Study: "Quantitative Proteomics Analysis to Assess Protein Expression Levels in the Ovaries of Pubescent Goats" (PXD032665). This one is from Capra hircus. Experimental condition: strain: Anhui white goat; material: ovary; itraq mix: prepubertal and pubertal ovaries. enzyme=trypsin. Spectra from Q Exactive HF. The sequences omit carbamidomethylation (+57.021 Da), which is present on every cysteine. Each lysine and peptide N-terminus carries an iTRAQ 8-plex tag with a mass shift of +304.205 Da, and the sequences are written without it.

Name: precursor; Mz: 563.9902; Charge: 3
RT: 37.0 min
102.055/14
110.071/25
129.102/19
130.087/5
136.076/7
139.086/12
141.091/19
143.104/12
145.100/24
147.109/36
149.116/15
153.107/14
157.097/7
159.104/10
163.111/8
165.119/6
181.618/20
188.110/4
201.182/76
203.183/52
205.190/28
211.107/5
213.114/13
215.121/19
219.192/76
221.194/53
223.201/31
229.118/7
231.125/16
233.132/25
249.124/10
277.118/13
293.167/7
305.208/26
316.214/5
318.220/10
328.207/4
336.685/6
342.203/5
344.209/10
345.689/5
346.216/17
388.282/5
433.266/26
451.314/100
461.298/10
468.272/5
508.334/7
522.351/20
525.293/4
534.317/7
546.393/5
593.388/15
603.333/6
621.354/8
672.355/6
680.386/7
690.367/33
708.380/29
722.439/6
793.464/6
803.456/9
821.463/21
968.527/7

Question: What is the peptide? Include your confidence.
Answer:
#1 QTSSIFEAAK (prob. 99%)

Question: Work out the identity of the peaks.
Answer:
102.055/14 imm E
110.071/25 ?
129.102/19 ?
130.087/5 ?
136.076/7 ?
139.086/12 ?
141.091/19 ?
143.104/12 ?
145.100/24 ?
147.109/36 ?
149.116/15 ?
153.107/14 ?
157.097/7 ?
159.104/10 ?
163.111/8 ?
165.119/6 ?
181.618/20 ?
188.110/4 ?
201.182/76 ?
203.183/52 ?
205.190/28 ?
211.107/5 ?
213.114/13 ?
215.121/19 ?
219.192/76 ?
221.194/53 ?
223.201/31 ?
229.118/7 ?
231.125/16 ?
233.132/25 ?
249.124/10 ?
277.118/13 ?
293.167/7 ?
305.208/26 tag ion
316.214/5 ?
318.220/10 ?
328.207/4 ?
336.685/6 ?
342.203/5 ?
344.209/10 ?
345.689/5 ?
346.216/17 ?
388.282/5 ?
433.266/26 b(1)
451.314/100 y(1)
461.298/10 ?
468.272/5 ?
508.334/7 ?
522.351/20 y(2)
525.293/4 ?
534.317/7 b(2)
546.393/5 ?
593.388/15 y(3)
603.333/6 b(3)-H2O
621.354/8 b(3)
672.355/6 ?
680.386/7 a(4)
690.367/33 b(4)-H2O
708.380/29 b(4)
722.439/6 y(4)
793.464/6 a(5)
803.456/9 b(5)-H2O
821.463/21 b(5)
968.527/7 b(6)

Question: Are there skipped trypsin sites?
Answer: The peptide contains none.

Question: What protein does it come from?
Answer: lysophospholipase (PNPLA6, A0A452EBA6), residues 482 to 491; the same sequence is also encoded elsewhere (other genes: 2).

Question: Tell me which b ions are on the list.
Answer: b1, b2, b3, b4, b5 and b6.